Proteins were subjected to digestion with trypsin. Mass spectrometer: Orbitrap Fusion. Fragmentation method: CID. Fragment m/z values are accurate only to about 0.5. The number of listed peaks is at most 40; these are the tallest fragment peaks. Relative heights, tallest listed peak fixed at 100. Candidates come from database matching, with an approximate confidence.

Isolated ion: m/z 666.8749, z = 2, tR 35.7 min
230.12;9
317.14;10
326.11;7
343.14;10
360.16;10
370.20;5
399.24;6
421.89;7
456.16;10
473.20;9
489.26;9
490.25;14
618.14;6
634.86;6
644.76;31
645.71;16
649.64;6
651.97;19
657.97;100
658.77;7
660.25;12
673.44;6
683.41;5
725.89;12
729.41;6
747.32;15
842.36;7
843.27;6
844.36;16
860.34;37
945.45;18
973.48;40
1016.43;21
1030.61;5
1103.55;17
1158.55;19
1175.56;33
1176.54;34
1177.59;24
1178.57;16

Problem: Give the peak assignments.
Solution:
473.20: y4
673.44: y6 +SI
844.36: y8 +GN
945.45: y9 +T
1016.43: y10 +A
317.14: b1 +[TMT6plex]-S
489.26: b3 +AT
660.25: b5 +GN
747.32: b6 +S
860.34: b7 +I
973.48: b8 +L
1030.61: b9 +G
1158.55: b10 +Q
343.14: y3-NH3
456.16: y4-NH3
370.20: b2-H2O
729.41: b6-H2O
842.36: b7-H2O
360.16: y3 or a2
657.97: precursor-H2O++

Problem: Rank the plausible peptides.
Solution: [TMT6plex]-SATGNSILGQR
P(correct): 99%

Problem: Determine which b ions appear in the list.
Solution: b1, b3, b5, b6, b7, b8, b9 and b10.